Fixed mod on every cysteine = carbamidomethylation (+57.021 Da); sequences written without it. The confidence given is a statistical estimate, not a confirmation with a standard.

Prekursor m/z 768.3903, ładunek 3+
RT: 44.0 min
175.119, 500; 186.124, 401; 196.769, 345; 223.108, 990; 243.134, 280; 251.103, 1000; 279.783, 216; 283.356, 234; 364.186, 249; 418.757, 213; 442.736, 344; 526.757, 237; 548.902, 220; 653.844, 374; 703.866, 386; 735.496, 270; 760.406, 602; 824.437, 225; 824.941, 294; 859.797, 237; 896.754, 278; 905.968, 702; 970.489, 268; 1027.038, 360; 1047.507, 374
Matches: {"SYIEYQITPNTTNRPVNHR": "90%"}
Modifications: none
Precursor error: +1.6 ppm
Matched intensity: 61%
Backbone bonds with an ion: 7 of 18
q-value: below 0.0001
Source protein: Sorting nexin (snx9b, A0A8C4GTW9)
Position in protein: 302-320
Residues whose order the peaks leave open: S1-Y2, T8-H18
Ions assigned:
175.119, 500 [y1]; 186.124, 401 [unknown]; 196.769, 345 [unknown]; 223.108, 990 [a2]; 243.134, 280 [IE internal]; 251.103, 1000 [b2]; 279.783, 216 [unknown]; 283.356, 234 [unknown]; 364.186, 249 [b3]; 418.757, 213 [unknown]; 442.736, 344 [unknown]; 526.757, 237 [unknown]; 548.902, 220 [unknown]; 653.844, 374 [unknown]; 703.866, 386 [y12²⁺]; 735.496, 270 [unknown]; 760.406, 602 [y13²⁺]; 824.437, 225 [y14²⁺]; 824.941, 294 [y14²⁺ iso1]; 859.797, 237 [unknown]; 896.754, 278 [unknown]; 905.968, 702 [y15²⁺]; 970.489, 268 [y16²⁺]; 1027.038, 360 [y17²⁺]; 1047.507, 374 [unknown]

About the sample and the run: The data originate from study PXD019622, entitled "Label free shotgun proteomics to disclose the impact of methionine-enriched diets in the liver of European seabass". This sample is of Dicentrarchus labrax origin. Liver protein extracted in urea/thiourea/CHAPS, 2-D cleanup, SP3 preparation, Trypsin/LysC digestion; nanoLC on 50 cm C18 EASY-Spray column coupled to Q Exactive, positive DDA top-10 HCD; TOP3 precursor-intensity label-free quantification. Conditions of this sample: material: liver; time: 85 days of feeding. Proteins were cut into peptides with trypsin. The spectra were recorded on Q Exactive.